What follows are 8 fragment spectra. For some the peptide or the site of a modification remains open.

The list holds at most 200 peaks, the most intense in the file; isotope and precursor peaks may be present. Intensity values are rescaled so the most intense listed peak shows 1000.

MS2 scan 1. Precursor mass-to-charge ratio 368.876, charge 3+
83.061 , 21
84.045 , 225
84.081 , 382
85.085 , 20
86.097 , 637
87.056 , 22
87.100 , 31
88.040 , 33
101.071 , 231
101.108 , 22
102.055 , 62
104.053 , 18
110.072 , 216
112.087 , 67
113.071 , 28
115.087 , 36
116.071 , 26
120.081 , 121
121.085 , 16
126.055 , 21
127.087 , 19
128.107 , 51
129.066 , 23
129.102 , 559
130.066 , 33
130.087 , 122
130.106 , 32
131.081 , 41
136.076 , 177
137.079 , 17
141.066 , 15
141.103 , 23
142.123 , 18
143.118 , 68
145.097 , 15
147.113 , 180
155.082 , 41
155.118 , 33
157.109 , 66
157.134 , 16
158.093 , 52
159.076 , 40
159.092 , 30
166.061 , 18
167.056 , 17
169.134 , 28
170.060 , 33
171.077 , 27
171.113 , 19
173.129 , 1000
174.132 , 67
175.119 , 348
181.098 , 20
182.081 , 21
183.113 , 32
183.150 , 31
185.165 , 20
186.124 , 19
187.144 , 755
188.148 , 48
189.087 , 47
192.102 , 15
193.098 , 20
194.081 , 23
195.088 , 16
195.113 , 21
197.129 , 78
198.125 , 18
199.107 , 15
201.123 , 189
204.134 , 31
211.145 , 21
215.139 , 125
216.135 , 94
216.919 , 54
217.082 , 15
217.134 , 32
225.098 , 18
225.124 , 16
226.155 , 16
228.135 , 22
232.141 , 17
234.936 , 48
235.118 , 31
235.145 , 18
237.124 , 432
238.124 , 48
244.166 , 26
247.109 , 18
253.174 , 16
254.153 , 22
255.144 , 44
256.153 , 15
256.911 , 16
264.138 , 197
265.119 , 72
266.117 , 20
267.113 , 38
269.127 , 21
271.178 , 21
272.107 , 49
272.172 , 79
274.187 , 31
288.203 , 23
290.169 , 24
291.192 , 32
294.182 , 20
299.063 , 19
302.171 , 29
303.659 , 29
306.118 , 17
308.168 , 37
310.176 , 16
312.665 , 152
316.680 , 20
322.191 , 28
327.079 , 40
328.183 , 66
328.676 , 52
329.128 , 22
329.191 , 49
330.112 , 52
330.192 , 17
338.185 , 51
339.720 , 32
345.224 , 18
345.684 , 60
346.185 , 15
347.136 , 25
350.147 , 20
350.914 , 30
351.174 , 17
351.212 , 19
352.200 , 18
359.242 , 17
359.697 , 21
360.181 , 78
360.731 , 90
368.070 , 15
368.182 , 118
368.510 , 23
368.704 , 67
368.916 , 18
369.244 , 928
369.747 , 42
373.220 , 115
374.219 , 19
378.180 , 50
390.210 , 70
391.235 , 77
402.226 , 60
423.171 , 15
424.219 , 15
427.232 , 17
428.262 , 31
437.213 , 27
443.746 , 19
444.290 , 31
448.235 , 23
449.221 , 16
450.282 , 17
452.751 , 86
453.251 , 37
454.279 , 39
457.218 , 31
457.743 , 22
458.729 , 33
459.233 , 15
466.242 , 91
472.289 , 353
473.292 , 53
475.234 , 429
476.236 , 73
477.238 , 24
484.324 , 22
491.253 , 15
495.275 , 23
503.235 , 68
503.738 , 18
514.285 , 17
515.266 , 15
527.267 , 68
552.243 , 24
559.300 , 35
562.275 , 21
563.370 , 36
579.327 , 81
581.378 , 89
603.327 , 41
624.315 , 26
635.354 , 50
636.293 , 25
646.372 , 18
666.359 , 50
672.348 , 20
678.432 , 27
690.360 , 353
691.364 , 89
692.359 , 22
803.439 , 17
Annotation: y1 +K (147.11), y2 +G (204.13), y3 +C[Propionamide] (378.18), y4 +P (475.23), y4^2 (238.12), y5 +K (603.33), y6 +S (690.36), y6^2 (345.68), y7 +I (803.44), y7^2 (402.23), y8^2 +T (452.75), b2 +TV (201.12), b3 +T (302.17), y1-18 (129.10), y1-17 (130.09), y2-18 (186.12), y6-18 (672.35), y8-18^2 (443.75), b2-18 (183.11), a2 (173.13), int. PC[Propionamide]G (329.13), immonium K-17 (84.08), immonium L/I (86.10), immonium K (101.11), immonium K-17 isotope (85.09), immonium L/I isotope (87.10), y1-18 isotope (130.11), a2 isotope (174.13), y6^2 isotope (346.19), y8^2 isotope (453.25), y4 isotope (476.24), y4 2nd isotope (477.24), y6 isotope (691.36)
Candidate: TVTISKPC[Propionamide]GK (prob. 90%)
Residues the ladder does not order: T1-V2

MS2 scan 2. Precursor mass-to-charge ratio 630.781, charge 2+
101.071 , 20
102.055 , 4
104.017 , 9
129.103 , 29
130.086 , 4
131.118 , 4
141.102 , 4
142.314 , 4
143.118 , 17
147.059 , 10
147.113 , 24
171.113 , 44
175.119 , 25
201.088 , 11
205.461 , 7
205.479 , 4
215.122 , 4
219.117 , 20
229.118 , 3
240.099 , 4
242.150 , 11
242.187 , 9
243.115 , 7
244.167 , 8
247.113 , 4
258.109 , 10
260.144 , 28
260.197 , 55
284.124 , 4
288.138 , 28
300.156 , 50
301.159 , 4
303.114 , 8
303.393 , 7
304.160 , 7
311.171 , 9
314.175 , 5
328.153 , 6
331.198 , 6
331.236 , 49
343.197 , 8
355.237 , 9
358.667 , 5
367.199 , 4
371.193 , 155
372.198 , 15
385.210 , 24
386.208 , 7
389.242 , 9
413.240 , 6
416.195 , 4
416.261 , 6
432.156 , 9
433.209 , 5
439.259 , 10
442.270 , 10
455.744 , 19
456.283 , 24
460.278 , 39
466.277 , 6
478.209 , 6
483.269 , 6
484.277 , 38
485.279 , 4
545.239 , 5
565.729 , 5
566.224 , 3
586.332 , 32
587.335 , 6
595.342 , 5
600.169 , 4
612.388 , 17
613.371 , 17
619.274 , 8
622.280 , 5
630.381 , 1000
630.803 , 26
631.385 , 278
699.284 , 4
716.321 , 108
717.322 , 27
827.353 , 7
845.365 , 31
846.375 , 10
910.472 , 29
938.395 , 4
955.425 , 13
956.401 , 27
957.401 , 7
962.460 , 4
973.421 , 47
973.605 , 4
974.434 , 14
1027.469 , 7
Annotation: y1 +R (175.12), y2 +E (304.16), y3 +E (433.21), y5 +GE (619.27), y6 +P (716.32), y6^2 (358.67), y7 +E (845.37), y8 +Q (973.42), b2 +LC[Propionamide] (288.14), b3 +Q (416.20), b4 +E (545.24), y6-17 (699.28), y7-18 (827.35), y8-18 (955.43), y8-17 (956.40), y8-18^2 (478.21), y9-17^2 (565.73), a2 (260.14), int. EPG (284.12), int. C[Propionamide]QE (432.16), immonium Q (101.07), immonium E (102.06), y6 isotope (717.32), y7 isotope (846.38), y8-17 isotope (957.40)
Candidate: LC[Propionamide]QEPGEEER (prob. 75%); something else (prob. 25%)

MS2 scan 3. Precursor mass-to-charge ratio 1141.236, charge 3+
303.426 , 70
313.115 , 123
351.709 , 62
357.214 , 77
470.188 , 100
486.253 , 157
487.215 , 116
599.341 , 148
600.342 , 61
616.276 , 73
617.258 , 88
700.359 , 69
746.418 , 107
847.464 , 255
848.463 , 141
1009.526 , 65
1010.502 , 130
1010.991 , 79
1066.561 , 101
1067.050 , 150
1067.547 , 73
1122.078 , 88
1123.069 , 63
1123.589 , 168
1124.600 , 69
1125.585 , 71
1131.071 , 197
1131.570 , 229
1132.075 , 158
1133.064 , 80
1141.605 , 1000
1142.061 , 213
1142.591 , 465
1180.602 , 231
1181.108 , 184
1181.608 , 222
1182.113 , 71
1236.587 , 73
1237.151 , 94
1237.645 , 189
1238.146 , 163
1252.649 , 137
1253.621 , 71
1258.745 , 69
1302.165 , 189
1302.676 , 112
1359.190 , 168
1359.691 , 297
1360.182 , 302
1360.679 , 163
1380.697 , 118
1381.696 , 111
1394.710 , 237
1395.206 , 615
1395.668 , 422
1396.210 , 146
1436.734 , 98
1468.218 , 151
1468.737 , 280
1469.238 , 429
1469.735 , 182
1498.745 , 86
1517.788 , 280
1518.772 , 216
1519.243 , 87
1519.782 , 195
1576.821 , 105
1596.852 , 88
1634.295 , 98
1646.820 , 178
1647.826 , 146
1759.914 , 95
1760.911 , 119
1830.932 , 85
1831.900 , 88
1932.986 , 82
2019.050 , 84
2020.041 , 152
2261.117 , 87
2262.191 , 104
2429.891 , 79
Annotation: y3 +D[Dehydrated]LK (357.21), y4 +E (486.25), y5 +L (599.34), y6 +F (746.42), y7 +T (847.46), y9 +YI (1123.59), y10 +E (1252.65), y11 +Q (1380.70), y12 +H (1517.79), y13 +E (1646.82), y14 +L (1759.91), y15 +A (1830.93), y17 +ST (2019.05), y18^2 +L (1066.56), y19 +E (2261.12), y19^2 (1131.07), y20^2 +V (1180.60), y21^2 +L (1237.15), y23^2 +DE (1359.19), y24^2 +A (1394.71), y25^2 +F (1468.22), y26^2 +T (1518.77), b5 (487.22), b26^2 (1468.74), y19-18^2 (1122.08), b5-17 (470.19), b6-18 (616.28), b6-17 (617.26), y5 isotope (600.34), y7 isotope (848.46), y9 isotope (1124.60), y19^2 isotope (1131.57), y19^2 2nd isotope (1132.08), y20^2 isotope (1181.11), y20^2 2nd isotope (1181.61), y20^2 3rd isotope (1182.11), y21^2 isotope (1237.65), y21^2 2nd isotope (1238.15), y23^2 isotope (1359.69), y23^2 2nd isotope (1360.18), y23^2 3rd isotope (1360.68), y11 isotope (1381.70), y24^2 isotope (1395.21), b26^2 isotope (1469.24), b26^2 2nd isotope (1469.74), y13 isotope (1647.83), y14 isotope (1760.91), y17 isotope (2020.04)
Candidate: GVDNTFADELVELSTALEHQEYITFLED[Dehydrated]LK (prob. 85%); something else (prob. 15%)
Residues the ladder does not order: G1-N4, D8-E9, S14-T15, Y22-I23, D28-K30

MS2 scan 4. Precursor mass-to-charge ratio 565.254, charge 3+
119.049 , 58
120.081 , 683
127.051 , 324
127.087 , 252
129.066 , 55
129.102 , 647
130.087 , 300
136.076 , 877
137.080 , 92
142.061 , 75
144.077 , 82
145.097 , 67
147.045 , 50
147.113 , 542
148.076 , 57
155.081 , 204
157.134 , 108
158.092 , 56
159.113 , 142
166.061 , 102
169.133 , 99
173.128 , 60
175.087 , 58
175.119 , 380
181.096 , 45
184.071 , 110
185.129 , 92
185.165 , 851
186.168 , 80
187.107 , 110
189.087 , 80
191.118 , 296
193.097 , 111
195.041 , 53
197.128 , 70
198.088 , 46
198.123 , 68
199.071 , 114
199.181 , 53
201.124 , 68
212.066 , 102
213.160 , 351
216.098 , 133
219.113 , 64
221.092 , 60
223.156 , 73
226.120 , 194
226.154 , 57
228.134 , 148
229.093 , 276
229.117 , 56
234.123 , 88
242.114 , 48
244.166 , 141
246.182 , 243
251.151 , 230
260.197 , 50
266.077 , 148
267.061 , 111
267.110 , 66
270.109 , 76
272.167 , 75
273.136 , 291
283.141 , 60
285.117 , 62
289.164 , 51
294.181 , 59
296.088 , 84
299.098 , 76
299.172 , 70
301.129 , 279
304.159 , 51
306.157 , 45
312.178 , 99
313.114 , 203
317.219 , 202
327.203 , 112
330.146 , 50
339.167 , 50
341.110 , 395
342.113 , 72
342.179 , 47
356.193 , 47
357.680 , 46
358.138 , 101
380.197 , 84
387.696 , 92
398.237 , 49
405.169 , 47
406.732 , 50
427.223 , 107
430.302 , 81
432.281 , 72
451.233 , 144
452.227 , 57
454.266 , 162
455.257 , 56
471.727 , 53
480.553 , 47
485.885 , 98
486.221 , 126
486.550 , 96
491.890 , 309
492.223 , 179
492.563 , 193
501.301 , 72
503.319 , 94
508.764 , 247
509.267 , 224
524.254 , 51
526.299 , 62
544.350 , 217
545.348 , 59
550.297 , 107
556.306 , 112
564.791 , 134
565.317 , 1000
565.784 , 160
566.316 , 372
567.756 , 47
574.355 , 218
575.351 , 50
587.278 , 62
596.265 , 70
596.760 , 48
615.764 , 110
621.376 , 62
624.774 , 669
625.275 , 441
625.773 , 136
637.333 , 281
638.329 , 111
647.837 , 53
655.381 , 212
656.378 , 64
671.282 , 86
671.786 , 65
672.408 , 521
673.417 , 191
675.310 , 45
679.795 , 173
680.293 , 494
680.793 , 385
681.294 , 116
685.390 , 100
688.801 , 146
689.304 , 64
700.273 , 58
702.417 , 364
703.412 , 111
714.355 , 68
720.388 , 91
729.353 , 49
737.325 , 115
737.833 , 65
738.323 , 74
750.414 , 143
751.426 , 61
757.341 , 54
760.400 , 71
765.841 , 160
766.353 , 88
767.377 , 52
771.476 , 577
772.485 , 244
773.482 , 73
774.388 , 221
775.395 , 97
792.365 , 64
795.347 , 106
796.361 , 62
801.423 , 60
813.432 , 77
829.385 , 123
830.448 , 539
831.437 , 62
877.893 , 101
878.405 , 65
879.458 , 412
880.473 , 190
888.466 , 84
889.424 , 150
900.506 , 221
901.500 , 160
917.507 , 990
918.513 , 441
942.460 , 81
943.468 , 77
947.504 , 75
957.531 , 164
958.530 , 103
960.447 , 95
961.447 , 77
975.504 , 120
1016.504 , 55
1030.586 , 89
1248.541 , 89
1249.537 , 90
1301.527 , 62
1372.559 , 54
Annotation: y1 +R (175.12), y2 +E (304.16), y3 +F (451.23), y3^2 (226.12), y4 +V (550.30), y5 +S (637.33), y6 +H (774.39), y6^2 (387.70), y7 +D (889.42), y8 +A (960.45), y9^2 +C[Propionamide] (567.76), y10^2 +G (596.27), y11 +G (1248.54), y11^2 (624.77), y12^2 +Q (688.80), y13^2 +P (737.33), y13^3 (491.89), y14^2 +G (765.84), b2 +YG (221.09), y1-17 (158.09), y8-18 (942.46), y8-18^2 (471.73), y11-18^2 (615.76), y12-18^2 (679.80), y12-17^2 (680.29), y14-17^2 (757.34), b13-18 (1372.56), a2 (193.10), int. GPQ (283.14), immonium F (120.08), immonium Y (136.08), immonium Y isotope (137.08), y13^3 isotope (492.22), y11^2 isotope (625.28), y11^2 2nd isotope (625.77), y12-17^2 isotope (680.79), y12-17^2 2nd isotope (681.29), y12^2 isotope (689.30), y13^2 isotope (737.83), y6 isotope (775.40), y8-18 isotope (943.47), y8 isotope (961.45), y11 isotope (1249.54)
Candidate: YGPQGGC[Propionamide]ADHSVFER (prob. 70%); something else (prob. 30%)

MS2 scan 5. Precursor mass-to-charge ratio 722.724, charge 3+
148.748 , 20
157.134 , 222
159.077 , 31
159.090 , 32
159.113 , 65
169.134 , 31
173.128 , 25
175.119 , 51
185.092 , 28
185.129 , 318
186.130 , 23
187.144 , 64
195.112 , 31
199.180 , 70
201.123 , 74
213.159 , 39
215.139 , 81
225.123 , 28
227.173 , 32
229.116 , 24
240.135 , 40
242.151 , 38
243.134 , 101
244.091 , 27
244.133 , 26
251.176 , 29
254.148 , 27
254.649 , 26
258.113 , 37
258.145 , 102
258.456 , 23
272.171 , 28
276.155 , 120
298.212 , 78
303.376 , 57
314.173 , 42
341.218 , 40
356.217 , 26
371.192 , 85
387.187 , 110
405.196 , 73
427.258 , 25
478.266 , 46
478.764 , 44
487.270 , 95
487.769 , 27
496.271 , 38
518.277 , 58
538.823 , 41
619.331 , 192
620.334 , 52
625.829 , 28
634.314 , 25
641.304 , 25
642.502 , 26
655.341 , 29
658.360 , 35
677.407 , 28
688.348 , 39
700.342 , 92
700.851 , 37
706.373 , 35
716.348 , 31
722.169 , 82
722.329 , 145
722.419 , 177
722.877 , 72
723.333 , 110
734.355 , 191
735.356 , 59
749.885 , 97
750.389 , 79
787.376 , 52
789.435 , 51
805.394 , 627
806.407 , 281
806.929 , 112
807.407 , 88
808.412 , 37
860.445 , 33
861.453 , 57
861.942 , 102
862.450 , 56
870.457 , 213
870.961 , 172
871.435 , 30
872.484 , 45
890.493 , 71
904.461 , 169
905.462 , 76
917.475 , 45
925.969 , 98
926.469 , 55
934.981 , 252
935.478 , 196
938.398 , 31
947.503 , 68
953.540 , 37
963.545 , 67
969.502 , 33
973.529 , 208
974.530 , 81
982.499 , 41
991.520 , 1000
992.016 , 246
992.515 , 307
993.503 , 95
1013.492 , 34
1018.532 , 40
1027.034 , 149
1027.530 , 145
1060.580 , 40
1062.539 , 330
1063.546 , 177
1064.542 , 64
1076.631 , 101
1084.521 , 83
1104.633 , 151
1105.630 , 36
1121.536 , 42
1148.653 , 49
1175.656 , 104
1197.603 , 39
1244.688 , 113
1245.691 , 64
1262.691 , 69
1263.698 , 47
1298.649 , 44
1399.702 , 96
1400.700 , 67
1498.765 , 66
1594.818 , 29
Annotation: nothing assigned
Candidate: unassigned

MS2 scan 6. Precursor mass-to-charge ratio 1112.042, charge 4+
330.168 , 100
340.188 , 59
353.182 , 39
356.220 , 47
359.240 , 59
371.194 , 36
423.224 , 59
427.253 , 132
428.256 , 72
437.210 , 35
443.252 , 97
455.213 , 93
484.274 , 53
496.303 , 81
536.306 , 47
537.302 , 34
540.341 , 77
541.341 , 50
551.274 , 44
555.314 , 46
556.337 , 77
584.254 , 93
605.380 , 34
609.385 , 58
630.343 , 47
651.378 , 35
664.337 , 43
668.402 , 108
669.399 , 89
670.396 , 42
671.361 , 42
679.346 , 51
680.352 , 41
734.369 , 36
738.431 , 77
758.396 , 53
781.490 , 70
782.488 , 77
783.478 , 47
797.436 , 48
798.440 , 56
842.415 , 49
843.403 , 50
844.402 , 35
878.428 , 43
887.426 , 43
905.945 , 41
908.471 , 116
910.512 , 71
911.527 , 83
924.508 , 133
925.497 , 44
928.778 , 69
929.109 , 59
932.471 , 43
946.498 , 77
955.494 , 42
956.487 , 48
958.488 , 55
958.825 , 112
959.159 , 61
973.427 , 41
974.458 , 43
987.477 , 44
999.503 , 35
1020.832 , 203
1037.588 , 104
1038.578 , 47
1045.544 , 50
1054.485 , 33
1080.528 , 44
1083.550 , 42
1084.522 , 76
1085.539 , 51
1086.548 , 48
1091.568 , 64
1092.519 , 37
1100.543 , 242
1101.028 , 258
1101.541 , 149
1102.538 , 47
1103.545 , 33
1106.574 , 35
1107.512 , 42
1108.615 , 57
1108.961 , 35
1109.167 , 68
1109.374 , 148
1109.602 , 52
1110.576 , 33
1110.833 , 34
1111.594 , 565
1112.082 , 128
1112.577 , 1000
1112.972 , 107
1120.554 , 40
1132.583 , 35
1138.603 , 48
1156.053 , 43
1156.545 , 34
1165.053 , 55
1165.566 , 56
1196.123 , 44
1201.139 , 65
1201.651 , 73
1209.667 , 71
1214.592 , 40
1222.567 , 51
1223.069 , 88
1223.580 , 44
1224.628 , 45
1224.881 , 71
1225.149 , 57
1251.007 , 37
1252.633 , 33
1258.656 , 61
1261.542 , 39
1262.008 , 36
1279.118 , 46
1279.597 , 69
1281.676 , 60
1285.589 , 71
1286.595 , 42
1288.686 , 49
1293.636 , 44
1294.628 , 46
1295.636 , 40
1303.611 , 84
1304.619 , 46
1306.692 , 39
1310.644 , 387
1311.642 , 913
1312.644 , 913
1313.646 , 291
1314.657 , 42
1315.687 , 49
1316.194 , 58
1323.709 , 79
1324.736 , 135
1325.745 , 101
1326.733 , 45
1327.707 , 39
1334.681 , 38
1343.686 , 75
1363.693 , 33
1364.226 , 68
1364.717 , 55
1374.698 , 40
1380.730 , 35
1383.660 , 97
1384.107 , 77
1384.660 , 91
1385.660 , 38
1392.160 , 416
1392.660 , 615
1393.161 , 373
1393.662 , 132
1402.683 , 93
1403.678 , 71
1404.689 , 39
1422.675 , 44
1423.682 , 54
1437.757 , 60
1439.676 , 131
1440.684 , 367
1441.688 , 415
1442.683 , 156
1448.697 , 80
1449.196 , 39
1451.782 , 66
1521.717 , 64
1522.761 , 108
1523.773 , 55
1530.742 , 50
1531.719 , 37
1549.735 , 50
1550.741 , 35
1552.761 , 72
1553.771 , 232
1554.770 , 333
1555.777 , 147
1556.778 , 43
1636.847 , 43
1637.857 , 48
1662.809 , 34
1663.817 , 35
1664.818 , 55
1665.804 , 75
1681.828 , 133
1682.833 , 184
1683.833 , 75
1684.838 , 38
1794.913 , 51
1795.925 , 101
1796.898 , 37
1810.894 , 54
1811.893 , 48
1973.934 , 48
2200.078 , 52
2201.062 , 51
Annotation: y3 +ALR (359.24), y4 +H (496.30), y5 +L (609.39), y6 +E (738.43), y7 +W (924.51), y8 +L (1037.59), y9 +A (1108.62), y10 +T (1209.67), y11 +N (1323.71), y12 +Q (1451.78), y14 +NA (1636.85), y15 +C[Propionamide] (1810.89), y15^2 (905.95), y16 +Y (1973.93), y16^2 (987.48), y18 +PE (2200.08), y18^2 (1100.54), y19^2 +E (1165.05), y20^2 +D (1222.57), y21^2 +L (1279.12), y23^2 +PE (1392.16), y24^2 +L (1448.70), b3 +TDL (330.17), b4 +L (443.25), b5 +L (556.34), b6 +D (671.36), b7 +S (758.40), b8 +E (887.43), b9 +S (974.46), b13 (1303.61), b14 +V (1402.68), b15 +F (1549.74), b16 +L (1662.81), y11-17 (1306.69), y19-18^2 (1156.05), y23-17^2 (1383.66), y24-18^2 (1439.68), b10-18 (1084.52), b13-18 (1285.59), b15-18 (1531.72), int. LPE (340.19), int. PELD (455.21), int. PELDE (584.25), y19-18^2 isotope (1156.55), y20^2 isotope (1223.07), y20^2 2nd isotope (1223.58), b13-18 isotope (1286.60), b13 isotope (1304.62), y23^2 isotope (1392.66), y23^2 2nd isotope (1393.16), y23^2 3rd isotope (1393.66), b14 isotope (1403.68), b14 2nd isotope (1404.69), y24^2 isotope (1449.20), b15 isotope (1550.74), y14 isotope (1637.86), b16 isotope (1663.82), b16 2nd isotope (1664.82), y15 isotope (1811.89)
Candidate: TDLLLDSESQGSGVFLPELDEPEYC[Propionamide]NAQNTALWELHALR (prob. 65%); something else (prob. 35%)

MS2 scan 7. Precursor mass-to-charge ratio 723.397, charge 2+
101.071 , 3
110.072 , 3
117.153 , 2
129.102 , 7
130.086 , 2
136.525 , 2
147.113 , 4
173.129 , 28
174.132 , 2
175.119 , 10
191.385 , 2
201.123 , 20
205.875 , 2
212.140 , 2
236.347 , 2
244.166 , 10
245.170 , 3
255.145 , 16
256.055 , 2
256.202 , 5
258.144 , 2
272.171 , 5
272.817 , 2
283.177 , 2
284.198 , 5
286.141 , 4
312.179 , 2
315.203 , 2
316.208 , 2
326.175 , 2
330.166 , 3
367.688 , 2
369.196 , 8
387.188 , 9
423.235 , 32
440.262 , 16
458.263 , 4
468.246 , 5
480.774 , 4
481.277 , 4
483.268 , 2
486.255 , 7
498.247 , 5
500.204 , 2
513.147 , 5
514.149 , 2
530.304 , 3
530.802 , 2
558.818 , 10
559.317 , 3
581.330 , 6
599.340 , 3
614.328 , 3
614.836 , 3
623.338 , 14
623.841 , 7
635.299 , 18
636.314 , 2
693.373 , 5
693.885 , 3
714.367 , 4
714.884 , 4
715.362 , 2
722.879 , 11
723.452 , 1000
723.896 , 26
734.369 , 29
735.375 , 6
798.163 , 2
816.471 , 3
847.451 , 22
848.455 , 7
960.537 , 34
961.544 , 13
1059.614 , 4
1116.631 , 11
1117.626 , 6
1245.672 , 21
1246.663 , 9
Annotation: y1 +R (175.12), y2 +H[Carbamidomethyl] (369.20), y3 +E (498.25), y4 +H (635.30), y5 +V (734.37), y6 +I (847.45), y7 +L (960.54), y7^2 (480.77), y8 +V (1059.61), y8^2 (530.30), y9 +G (1116.63), y9^2 (558.82), y10 +E (1245.67), y10^2 (623.34), b2 +TV (201.12), b3 +E (330.17), b4 +G (387.19), b5 +V (486.26), b6 +L (599.34), y10-18^2 (614.33), b5-18 (468.25), b6-18 (581.33), a2 (173.13), a5 (458.26), prec-17^2 (714.88), int. VEG (286.14), immonium H (110.07), a2 isotope (174.13), y7^2 isotope (481.28), y8^2 isotope (530.80), y9^2 isotope (559.32), y10^2 isotope (623.84), y5 isotope (735.38), y6 isotope (848.46), y7 isotope (961.54), y9 isotope (1117.63)
Candidate: TVEGVLIVHEH[Carbamidomethyl]R (prob. 55%); TVEGVLIVHE[Carbamidomethyl]HR (prob. 15%); something else (prob. 30%)

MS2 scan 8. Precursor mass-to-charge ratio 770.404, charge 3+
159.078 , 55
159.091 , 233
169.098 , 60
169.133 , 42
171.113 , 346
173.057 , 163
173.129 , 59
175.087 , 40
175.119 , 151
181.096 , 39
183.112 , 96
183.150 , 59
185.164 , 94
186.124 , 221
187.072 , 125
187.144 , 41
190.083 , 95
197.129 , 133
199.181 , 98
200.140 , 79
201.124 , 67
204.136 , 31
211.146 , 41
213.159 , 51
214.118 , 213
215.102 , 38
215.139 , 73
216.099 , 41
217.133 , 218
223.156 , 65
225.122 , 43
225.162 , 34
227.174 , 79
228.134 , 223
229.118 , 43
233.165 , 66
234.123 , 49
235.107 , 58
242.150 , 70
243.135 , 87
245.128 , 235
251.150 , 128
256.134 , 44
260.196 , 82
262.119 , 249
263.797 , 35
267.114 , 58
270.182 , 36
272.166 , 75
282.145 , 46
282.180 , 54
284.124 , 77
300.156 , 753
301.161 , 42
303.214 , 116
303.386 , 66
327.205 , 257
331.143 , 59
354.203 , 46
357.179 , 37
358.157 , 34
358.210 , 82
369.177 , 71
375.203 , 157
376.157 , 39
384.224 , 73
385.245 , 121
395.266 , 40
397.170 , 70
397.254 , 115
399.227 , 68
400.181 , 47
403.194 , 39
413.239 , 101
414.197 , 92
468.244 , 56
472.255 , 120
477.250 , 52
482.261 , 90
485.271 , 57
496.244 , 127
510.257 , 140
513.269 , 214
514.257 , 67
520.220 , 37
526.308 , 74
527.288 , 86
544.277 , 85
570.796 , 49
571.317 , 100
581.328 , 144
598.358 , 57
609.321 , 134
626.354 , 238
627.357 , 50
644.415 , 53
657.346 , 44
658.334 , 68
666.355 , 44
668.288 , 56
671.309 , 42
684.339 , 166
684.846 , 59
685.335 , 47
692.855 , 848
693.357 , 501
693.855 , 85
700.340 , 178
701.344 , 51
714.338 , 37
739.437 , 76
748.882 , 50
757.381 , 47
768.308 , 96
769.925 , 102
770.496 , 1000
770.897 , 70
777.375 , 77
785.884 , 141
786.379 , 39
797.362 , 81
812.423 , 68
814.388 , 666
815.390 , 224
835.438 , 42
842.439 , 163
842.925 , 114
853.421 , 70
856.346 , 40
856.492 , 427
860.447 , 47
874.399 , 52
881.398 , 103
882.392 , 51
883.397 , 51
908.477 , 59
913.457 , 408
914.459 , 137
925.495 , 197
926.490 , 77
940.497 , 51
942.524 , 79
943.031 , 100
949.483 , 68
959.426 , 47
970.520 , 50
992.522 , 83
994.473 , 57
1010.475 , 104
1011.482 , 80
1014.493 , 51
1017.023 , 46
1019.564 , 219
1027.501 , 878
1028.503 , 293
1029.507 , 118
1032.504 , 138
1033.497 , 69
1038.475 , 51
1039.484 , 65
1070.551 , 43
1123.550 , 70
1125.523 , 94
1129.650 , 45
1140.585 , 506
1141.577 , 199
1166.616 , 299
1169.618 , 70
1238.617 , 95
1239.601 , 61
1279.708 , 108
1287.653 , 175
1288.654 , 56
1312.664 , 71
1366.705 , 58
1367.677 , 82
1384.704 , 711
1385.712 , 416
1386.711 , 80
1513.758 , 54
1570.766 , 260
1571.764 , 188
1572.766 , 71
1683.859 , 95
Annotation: y2 +IK (260.20), y3 +H (397.25), y5 +C[Propionamide]E (700.34), y6 +N (814.39), y7 +V (913.46), y8 +N (1027.50), y8^2 (514.26), y9 +L (1140.59), y9^2 (570.80), y10 +F (1287.65), y11 +P (1384.70), y11^2 (692.86), y12 +E (1513.76), y12^2 (757.38), y13 +G (1570.77), y13^2 (785.88), y14 +I (1683.86), y14^2 (842.44), b2 +LG (171.11), b3 +E (300.16), b4 +I (413.24), b5 +N (527.29), b6 +V (626.35), b7 +I (739.44), b9 +GE (925.50), b11 +PF (1169.62), y6-17 (797.36), y8-17 (1010.48), y9-17 (1123.55), y11-18 (1366.71), y11-17 (1367.68), y11-17^2 (684.34), y13-17^2 (777.38), b3-18 (282.15), b5-17 (510.26), b6-17 (609.32), b9-17 (908.48), a4 (385.25), a6 (598.36), int. GE-28 (159.08), int. VI-28 (185.16), int. NV-28 (186.12), int. GE (187.07), int. IN-28 (200.14), int. VI (213.16), int. NV (214.12), int. EI-28 (215.14), int. PF-28 (217.13), int. HI-28 (223.16), int. EI-18 (225.12), int. IN (228.13), int. EI (243.14), int. PF (245.13), int. HI (251.15), int. VIG (270.18), int. GEP (284.12), int. INV (327.21), int. EIN (357.18), int. PFL (358.21), int. FLN (375.20), int. NVIG (384.22), int. VIGE (399.23), int. GEIN (414.20), int. PFLN (472.26), b3 isotope (301.16), b6 isotope (627.36), y11-17^2 isotope (684.85), y11^2 isotope (693.36), y11^2 2nd isotope (693.86), y5 isotope (701.34), y13^2 isotope (786.38), y6 isotope (815.39), y7 isotope (914.46), y8-17 isotope (1011.48), y8 isotope (1028.50), y8 2nd isotope (1029.51), y10 isotope (1288.65), y11 isotope (1385.71), y11 2nd isotope (1386.71), y13 isotope (1571.76), y13 2nd isotope (1572.77)
Candidate: LGEINVIGEPFLNVNC[Propionamide]EHIK (prob. 75%); something else (prob. 25%)

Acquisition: Sample source (organism): Homo sapiens. The sample: material: anti-Flag immunoprecipitate from whole-cell lysate; extract: Flag affinity pull-down, SDS-PAGE gel bands. The proteins had been digested by trypsin. The instrument was Q Exactive HF, and the fragmentation method was HCD.